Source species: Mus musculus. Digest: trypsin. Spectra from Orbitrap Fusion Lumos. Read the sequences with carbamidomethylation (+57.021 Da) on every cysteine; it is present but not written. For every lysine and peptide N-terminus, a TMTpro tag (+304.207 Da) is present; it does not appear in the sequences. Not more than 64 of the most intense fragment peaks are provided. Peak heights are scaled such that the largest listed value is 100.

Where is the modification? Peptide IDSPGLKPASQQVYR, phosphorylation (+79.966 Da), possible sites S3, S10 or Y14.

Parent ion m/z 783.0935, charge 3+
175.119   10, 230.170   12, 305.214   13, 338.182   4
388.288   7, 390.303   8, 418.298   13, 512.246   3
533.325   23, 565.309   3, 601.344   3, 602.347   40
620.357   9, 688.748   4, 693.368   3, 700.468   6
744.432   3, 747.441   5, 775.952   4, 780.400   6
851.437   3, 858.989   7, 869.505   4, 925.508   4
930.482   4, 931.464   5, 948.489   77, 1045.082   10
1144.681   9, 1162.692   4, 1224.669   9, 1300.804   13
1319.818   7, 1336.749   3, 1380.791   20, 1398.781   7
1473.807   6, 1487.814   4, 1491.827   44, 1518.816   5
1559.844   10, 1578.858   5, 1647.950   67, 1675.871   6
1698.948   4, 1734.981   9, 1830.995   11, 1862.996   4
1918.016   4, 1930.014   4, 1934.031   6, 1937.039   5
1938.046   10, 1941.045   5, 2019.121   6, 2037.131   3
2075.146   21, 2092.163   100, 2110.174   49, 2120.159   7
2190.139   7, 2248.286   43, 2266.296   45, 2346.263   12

Checked against y8 at 948.489, y9 at 1380.791 and y12 at 1647.950: S3 fits, no fit for S10. The ion evidence from y8 at 948.489, y9 at 1380.791 and y12 at 1647.950 matches a modified S3 and not a modification on Y14. The modification sits at S3, so the peptide is IDS(ph)PGLKPASQQVYR.

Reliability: 0.99
Annotation: 175.119: y1, 338.182: y2, 565.309: y4, 693.368: y5, 780.400: y6, 851.437: y7, 948.489: y8, 1380.791: y9, 747.441: y10++, 775.952: y11++, 1647.950: y12, 418.298: b1, 533.325: b2, 930.482: y8-H2O, 931.464: y8-NH3, 858.989: y13-H3PO4++, 602.347: b3-H3PO4, 869.505: b6-H3PO4, 390.303: a1, 512.246: internal PASQQ, 700.468: internal PGLK, 305.214: intact tag